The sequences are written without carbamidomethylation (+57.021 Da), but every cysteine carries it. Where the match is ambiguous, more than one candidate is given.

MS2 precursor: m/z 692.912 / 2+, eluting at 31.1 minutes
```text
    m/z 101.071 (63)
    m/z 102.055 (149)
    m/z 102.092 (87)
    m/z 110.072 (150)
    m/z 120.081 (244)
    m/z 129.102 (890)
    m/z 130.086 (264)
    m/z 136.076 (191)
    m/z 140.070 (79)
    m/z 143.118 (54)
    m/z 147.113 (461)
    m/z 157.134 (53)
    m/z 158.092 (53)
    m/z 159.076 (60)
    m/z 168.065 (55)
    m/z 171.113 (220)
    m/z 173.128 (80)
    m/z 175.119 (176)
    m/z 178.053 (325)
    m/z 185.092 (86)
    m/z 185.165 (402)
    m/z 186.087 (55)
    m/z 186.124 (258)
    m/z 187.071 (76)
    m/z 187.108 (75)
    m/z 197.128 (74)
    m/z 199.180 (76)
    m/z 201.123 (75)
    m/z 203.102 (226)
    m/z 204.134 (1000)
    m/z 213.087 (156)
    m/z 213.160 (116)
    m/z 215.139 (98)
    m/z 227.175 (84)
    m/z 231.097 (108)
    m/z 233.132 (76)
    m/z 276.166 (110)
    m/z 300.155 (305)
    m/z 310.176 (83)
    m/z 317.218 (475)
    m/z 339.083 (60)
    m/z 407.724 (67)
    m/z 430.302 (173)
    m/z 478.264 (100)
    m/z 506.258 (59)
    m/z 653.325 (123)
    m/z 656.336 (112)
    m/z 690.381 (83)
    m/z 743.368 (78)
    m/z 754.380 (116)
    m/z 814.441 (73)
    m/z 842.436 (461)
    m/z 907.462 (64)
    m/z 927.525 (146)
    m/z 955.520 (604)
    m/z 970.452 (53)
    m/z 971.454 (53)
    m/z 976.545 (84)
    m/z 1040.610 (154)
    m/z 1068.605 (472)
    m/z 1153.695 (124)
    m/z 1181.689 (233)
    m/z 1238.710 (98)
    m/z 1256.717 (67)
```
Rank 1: LVGRDDSVILLGK
Certainty: confident
Modifications: none; Formula: C61H109N17O19; Theoretical neutral mass: 1383.8086 Da; Backbone bonds with an ion: 8 of 12; Observed mass: 1383.809 Da; Stretches of unproven order: L1-V2, G3-D6
Matched peaks: 129.102 (y1-H2O), 130.086 (y1-NH3), 143.118 (int(LG-CO)), 147.113 (y1), 171.113 (int(LG)), 185.165 (a2), 186.124 (y2-H2O), 187.108 (y2-NH3), 199.180 (int(IL-CO)), 204.134 (y2), 213.160 (b2), 227.175 (int(IL)), 317.218 (y3), 430.302 (y4), 478.264 (b9++), 656.336 (b6), 743.368 (b7), 814.441 (a8), 842.436 (b8), 927.525 (a9), 955.520 (b9), 1040.610 (a10), 1068.605 (b10), 1153.695 (a11), 1181.689 (b11), 1238.710 (b12)

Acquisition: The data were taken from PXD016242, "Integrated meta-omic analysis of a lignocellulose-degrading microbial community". The digesting enzyme was trypsin. Fragmentation by HCD; spectra measured on Q Exactive.